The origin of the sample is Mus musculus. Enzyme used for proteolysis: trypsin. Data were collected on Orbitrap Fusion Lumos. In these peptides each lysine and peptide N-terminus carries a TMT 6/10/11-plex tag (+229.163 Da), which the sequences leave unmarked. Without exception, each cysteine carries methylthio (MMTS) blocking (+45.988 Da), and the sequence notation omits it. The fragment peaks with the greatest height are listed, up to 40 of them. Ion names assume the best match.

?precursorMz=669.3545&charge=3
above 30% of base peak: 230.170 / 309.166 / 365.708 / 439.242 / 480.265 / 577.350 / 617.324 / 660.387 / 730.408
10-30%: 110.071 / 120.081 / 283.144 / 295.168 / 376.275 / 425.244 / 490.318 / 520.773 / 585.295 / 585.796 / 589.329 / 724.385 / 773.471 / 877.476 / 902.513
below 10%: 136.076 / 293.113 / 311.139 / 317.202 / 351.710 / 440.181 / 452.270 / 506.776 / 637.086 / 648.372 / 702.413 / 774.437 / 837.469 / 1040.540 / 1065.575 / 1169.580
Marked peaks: 376.275 y1, 490.318 y2, 577.350 y3, 724.385 y4, 837.469 y5, 317.202 b1, 480.265 b2, 617.324 b3, 309.166 b3 2+, 730.408 b4, 365.708 b4 2+, 877.476 b5, 439.242 b5 2+, 1040.540 b6, 520.773 b6 2+, 1169.580 b7, 585.295 b7 2+, 660.387 y4-CH4SO, 773.471 y5-CH4SO, 902.513 y6-CH4SO, 1065.575 y7-CH4SO, 452.270 a2, 589.329 a3, 702.413 a4, 283.144 int FY-CO, 293.113 int YQ[Deamidated], 311.139 int FY, 440.181 int FYQ[Deamidated], 110.071 immonium H, 120.081 immonium F, 136.076 immonium Y, 230.170 tag ion, 585.796 b7 2+ isotope
Possible identities: {"SYHIFYQ[Deamidated]IM[Oxidation]SNK": 0.98}
Precursor mass error: +1.6 ppm | Matched intensity: 92% | Cleavages seen: 11 of 11 | Observed mass: 2005.042 Da | Order not shown by the fragments: none